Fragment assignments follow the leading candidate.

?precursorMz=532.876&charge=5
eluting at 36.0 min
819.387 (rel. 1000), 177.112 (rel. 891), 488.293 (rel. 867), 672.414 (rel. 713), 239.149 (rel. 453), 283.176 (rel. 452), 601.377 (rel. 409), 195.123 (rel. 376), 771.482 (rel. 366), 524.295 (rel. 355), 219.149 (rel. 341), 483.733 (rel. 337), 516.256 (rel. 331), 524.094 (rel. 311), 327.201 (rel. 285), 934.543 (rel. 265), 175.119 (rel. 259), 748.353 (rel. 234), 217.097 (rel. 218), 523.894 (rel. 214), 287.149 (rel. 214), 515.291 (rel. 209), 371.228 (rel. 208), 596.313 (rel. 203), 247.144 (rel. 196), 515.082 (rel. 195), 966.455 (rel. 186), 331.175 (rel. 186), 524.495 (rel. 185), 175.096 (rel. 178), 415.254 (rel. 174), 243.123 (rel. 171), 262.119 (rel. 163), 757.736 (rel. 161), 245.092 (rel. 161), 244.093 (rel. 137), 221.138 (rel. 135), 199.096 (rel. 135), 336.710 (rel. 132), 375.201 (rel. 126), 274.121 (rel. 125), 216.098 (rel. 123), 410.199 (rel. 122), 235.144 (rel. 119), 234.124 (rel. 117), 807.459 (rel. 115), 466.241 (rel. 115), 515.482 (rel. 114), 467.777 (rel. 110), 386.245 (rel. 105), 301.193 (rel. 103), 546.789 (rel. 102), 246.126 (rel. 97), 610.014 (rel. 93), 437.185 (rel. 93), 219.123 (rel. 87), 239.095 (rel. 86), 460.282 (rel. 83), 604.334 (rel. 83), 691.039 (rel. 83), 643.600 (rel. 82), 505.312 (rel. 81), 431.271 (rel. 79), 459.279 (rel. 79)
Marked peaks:
y1 +R 175.119
y3 +QK 431.271
y4 +G 488.293
y5 +I 601.377
y5++ 301.193
y6 +A 672.414
y6++ 336.710
y7 +V 771.482
y7++ 386.245
y8 +Y 934.543
y8++ 467.777
y10++ +C(+57.02)I 604.334
y17+++ 691.039
b2 +FN 262.119
b2-NH3 245.092
a2 234.124
int LYC(+57.02) 437.185
Peptide call: FNEAQDESKKLYC(+57.02)IYVAIGQKR 90%
Modified residues: carbamidomethylation on C13
Chemical formula: C118H186N32O36S
Bond coverage: 10 of 21
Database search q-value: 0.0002
From protein: ATP synthase subunit alpha, mitochondrial (blw, P35381)
Taxon: Drosophila melanogaster
Residues whose order the peaks leave open: F1-N2, E3-Q5, D6-Y12, C13-I14, Q20-K21

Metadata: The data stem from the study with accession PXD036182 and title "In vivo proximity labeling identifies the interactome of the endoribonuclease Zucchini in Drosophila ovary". The biological material was derived from Drosophila melanogaster. Digestion of the proteins employed trypsin. Acquisition details: instrument Orbitrap Eclipse, fragmentation HCD.